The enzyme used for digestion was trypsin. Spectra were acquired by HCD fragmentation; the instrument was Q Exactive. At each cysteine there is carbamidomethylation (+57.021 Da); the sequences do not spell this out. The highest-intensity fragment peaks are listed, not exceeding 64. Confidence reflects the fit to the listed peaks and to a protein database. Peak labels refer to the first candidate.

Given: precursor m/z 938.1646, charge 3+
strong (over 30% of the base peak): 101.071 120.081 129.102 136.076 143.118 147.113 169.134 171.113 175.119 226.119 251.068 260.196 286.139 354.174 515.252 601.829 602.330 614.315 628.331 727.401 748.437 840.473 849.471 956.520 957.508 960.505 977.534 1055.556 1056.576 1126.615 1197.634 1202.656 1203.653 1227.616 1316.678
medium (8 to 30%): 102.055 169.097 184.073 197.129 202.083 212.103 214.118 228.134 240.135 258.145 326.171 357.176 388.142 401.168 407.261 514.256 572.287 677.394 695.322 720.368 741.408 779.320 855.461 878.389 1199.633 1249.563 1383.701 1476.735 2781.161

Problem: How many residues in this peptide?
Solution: It contains 28 residues.

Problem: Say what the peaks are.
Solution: 147.113 [y1 +K]; 260.196 [y2 +L]; 407.261 [y3 +F]; 677.394 [y6 +GNV]; 748.437 [y7 +A]; 849.471 [y8 +T]; 977.534 [y9 +Q]; 1202.656 [y11 +PQ]; 601.829 [y11^2+]; 1316.678 [y12 +N]; 197.129 [b2 +VP]; 614.315 [b7]; 727.401 [b8 +I]; 840.473 [b9 +I]; 1055.556 [b11 +TN]; 1227.616 [b13 +DG]; 1383.701 [b15 +VG]; 129.102 [y1-H2O]; 960.505 [y9-NH3]; 1126.615 [y22-H2O^2+]; 169.134 [a2]; 214.118 [internal-GVG]; 354.174 [internal-PQQ]; 357.176 [internal-PSAT]; 388.142 [internal-TNDG]; 101.071 [imm(Q)]; 120.081 [imm(F)]; 602.330 [y11^2+ iso1]; 1203.653 [y11 iso1]

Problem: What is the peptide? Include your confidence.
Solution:
- VPSATSAIITNDGVGINPQQTAGNVFLK (firm)

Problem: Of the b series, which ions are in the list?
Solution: b2, b7, b8, b9, b11, b13 and b15.

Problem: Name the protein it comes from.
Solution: Ubiquitin-fold modifier 1 (D9Q98_000309, A0A9D4TXY9), residues 42 to 69.

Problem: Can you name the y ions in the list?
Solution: y1, y2, y3, y6, y7, y8, y9, y11 and y12.

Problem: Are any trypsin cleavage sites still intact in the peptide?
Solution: Zero.